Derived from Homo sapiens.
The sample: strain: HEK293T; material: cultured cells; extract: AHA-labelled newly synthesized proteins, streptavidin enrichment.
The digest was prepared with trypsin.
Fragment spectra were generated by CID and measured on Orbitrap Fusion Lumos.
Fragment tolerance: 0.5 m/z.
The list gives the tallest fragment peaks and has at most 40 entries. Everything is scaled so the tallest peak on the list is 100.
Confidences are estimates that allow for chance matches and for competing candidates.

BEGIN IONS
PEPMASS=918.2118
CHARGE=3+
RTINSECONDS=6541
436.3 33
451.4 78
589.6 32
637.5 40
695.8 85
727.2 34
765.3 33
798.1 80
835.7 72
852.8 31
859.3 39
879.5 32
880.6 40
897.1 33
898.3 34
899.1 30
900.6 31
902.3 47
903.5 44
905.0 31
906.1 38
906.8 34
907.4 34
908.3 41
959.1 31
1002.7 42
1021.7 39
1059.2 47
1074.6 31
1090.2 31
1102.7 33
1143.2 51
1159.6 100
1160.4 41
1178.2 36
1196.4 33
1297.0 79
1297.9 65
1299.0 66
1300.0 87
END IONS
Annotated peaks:
b1	436.3
y1	451.4
b5^2	589.6
y3	637.5
y5	879.5
y15^2	1159.6
Best hit: (+304.21)-MPVIK(+304.21)PDIANWELSVK(+304.21) - highly likely, 90%
Elemental formula: C109[13C]21H213N23[15N]6O32S; Theoretical neutral mass: 2751.6179 Da; Intensity explained: 17%; Backbone bonds with an ion: 5 of 15; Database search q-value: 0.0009; Species: Homo sapiens; Precursor neutral mass: 2751.614 Da; Order taken from the database: P2-K5, P6-W11, E12-L13, S14-V15